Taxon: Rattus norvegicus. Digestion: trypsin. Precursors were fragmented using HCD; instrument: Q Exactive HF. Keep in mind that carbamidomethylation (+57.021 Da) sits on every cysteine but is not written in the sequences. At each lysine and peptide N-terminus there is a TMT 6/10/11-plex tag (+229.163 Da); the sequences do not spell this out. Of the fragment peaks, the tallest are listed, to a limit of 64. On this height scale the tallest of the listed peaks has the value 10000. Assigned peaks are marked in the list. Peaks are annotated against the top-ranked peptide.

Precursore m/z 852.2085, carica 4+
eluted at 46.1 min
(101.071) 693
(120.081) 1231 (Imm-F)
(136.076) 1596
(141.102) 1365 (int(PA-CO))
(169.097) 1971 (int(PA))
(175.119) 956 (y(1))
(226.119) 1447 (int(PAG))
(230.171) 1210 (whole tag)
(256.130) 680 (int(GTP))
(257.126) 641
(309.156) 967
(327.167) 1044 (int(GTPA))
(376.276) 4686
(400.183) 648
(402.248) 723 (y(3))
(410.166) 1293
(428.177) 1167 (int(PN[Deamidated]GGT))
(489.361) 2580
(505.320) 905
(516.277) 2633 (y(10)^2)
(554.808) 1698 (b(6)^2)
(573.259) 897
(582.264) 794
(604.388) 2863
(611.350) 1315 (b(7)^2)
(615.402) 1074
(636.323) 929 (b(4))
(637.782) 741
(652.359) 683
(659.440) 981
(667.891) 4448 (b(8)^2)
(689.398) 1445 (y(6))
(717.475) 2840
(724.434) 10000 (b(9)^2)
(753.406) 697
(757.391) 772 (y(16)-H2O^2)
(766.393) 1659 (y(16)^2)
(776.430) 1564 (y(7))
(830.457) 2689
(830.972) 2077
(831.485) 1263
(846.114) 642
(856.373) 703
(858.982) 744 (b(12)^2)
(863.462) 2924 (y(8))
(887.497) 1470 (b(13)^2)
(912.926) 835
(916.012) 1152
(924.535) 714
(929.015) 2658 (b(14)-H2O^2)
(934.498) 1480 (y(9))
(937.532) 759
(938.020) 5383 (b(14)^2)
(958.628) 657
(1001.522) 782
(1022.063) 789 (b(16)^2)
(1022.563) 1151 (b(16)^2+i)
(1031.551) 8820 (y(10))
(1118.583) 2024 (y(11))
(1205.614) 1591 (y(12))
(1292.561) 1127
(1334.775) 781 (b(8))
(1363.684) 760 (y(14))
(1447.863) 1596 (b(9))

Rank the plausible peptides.
  SFGDKDLILPN[Deamidated]GGTPAGTSSPASSSSLLNR 95%